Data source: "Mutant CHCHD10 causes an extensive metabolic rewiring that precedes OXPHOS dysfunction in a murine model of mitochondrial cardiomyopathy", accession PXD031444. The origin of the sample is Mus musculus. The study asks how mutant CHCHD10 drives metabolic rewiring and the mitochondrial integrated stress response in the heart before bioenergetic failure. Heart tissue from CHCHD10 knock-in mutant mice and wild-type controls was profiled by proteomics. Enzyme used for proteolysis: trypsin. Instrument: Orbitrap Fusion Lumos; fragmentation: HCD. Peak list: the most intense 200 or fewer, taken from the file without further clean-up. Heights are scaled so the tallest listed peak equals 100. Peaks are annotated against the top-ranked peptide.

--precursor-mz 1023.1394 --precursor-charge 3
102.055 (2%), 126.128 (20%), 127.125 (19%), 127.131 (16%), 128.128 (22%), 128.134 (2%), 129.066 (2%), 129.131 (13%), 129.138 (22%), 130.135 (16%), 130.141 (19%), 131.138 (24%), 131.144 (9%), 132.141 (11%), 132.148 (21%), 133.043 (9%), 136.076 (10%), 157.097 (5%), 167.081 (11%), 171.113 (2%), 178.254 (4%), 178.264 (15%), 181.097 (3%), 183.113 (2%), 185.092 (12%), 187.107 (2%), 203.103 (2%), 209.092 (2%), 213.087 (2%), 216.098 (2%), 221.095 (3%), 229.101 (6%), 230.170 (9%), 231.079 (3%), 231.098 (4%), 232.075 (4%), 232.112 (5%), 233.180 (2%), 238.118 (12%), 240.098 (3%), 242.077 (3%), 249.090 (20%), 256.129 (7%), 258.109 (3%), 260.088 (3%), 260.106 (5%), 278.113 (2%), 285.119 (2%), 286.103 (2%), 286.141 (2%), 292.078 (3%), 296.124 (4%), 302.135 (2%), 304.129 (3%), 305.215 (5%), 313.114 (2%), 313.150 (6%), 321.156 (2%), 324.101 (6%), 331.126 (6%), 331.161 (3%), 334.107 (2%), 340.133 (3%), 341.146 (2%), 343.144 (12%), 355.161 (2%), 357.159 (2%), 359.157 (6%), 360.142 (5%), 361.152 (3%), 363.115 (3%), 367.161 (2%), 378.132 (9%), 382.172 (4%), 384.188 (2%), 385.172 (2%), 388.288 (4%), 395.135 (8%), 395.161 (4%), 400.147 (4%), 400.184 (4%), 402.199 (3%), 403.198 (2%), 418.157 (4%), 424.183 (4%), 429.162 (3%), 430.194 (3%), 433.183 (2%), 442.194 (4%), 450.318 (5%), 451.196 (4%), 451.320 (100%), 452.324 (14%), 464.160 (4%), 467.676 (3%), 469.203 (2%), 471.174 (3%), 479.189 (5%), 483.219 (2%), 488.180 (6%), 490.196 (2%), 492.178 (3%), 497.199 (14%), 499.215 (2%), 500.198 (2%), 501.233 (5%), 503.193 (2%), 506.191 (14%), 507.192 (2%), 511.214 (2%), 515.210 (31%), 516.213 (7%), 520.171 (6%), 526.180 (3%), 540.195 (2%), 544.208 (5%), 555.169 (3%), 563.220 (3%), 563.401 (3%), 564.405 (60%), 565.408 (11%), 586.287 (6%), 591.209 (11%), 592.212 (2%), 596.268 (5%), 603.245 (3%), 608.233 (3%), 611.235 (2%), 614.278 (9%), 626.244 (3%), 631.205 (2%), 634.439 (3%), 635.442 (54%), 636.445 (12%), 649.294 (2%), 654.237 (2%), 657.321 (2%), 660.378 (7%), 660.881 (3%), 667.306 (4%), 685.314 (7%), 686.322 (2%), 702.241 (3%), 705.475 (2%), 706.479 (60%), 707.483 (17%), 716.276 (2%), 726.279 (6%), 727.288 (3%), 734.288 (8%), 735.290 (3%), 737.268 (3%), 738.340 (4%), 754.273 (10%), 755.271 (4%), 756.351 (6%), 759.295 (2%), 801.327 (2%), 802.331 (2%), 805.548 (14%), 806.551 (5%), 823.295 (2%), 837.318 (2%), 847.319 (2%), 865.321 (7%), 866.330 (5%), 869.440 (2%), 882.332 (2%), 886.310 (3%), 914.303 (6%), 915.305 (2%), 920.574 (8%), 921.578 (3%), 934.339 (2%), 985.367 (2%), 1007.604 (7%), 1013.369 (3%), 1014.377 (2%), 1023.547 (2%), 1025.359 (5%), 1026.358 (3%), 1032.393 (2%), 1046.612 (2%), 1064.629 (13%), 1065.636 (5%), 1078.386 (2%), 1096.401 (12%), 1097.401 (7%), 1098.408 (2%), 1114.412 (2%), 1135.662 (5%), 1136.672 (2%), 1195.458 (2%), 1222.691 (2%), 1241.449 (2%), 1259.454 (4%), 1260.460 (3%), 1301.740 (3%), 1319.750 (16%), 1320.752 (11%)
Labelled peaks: 102.055 (immonium E), 126.128 (reporter ion), 127.125 (reporter ion), 127.131 (reporter ion), 128.128 (reporter ion), 128.134 (reporter ion), 129.066 (int(AG)), 129.131 (reporter ion), 129.138 (reporter ion), 130.135 (reporter ion), 130.141 (reporter ion), 131.138 (reporter ion), 131.144 (reporter ion), 132.141 (reporter ion), 132.148 (reporter ion), 133.043 (immonium C(cam)), 136.076 (immonium Y), 171.113 (int(VA)), 185.092 (b2-CH4SO), 203.103 (int(TE-CO)), 213.087 (int(TE-H2O)), 216.098 (int(SAG)), 221.095 (a2), 229.101 (int(PM)), 231.079 (b2-H2O), 231.098 (int(TE)), 232.075 (int(C(+57.02)A)), 232.112 (int(C(+57.02)V-CO)), 238.118 (int(PSA-H2O)), 240.098 (int(EQ-H2O)), 242.077 (int(GSD-H2O)), 249.090 (b2), 256.129 (int(PSA)), 258.109 (int(EQ)), 260.088 (int(GSD)), 260.106 (int(C(+57.02)V)), 286.141 (int(DVA)), 292.078 (int(MC(+57.02))), 302.135 (int(SDV)), 305.215 (whole tag), 313.150 (int(PSAG)), 324.101 (int(YC(+57.02))), 331.126 (int(AGSD)), 341.146 (int(TEQ-H2O)), 343.144 (int(C(+57.02)VT-H2O)), 355.161 (int(EQP)), 357.159 (int(QPM)), 359.157 (int(TEQ)), 360.142 (int(PMM)), 361.152 (int(C(+57.02)VT)), 363.115 (int(MC(+57.02)A)), 378.132 (b3), 385.172 (int(EPSA)), 400.184 (int(PSAGS)), 442.194 (b4-CH4SO), 451.320 (y1), 452.324 (y1 isotope), 488.180 (b4-H2O), 490.196 (int(C(+57.02)VTE)), 506.191 (b4), 507.192 (b4 isotope), 515.210 (int(PSAGSD)), 516.213 (int(PSAGSD) isotope), 520.171 (int(PMMC(+57.02))), 526.180 (int(MC(+57.02)AY)), 555.169 (int(C(+57.02)AYC(+57.02))), 564.405 (y2), 565.408 (y2 isotope), 591.209 (int(PMMC(+57.02)A)), 592.212 (int(PMMC(+57.02)A) isotope), 603.245 (b5), 635.442 (y3), 636.445 (y3 isotope), 660.378 (y11++), 660.881 (y11++ isotope), 706.479 (y4), 707.483 (y4 isotope), 716.276 (b6-H2O), 734.288 (b6), 735.290 (b6 isotope), 754.273 (int(PMMC(+57.02)AY)), 755.271 (int(PMMC(+57.02)AY) isotope), 801.327 (b7-CH4SO), 802.331 (b7-CH4SO isotope), 805.548 (y5), 806.551 (y5 isotope), 847.319 (b7-H2O), 865.321 (b7), 866.330 (b7 isotope), 920.574 (y6), 921.578 (y6 isotope), 1007.604 (y7), 1025.359 (b8), 1026.358 (b8 isotope), 1032.393 (b9-CH4SO), 1046.612 (y8-H2O), 1064.629 (y8), 1065.636 (y8 isotope), 1078.386 (b9-H2O), 1096.401 (b9), 1097.401 (b9 isotope), 1098.408 (b9 2nd isotope), 1135.662 (y9), 1136.672 (y9 isotope), 1195.458 (b10-CH4SO), 1222.691 (y10), 1241.449 (b10-H2O), 1259.454 (b10), 1260.460 (b10 isotope), 1301.740 (y11-H2O), 1319.750 (y11), 1320.752 (y11 isotope)
Suggested sequence: M(+15.99)TEQPMMC(+57.02)AYC(+57.02)VTEPSAGSDVAAIK(+304.21)
Conf.: 0.99
Modifications: oxidation on M1, carbamidomethylation on C8, carbamidomethylation on C11 and a TMTpro tag on K25 | Molecular formula: C121[13C]7H208N30[15N]2O44S5 | Error: +5.3 ppm | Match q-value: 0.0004 | Protein match: Medium-chain specific acyl-CoA dehydrogenase, mitochondrial (Acadm, P45952) | Position in protein: 149-173 | Order not shown by the fragments: M1-T2, C11-E14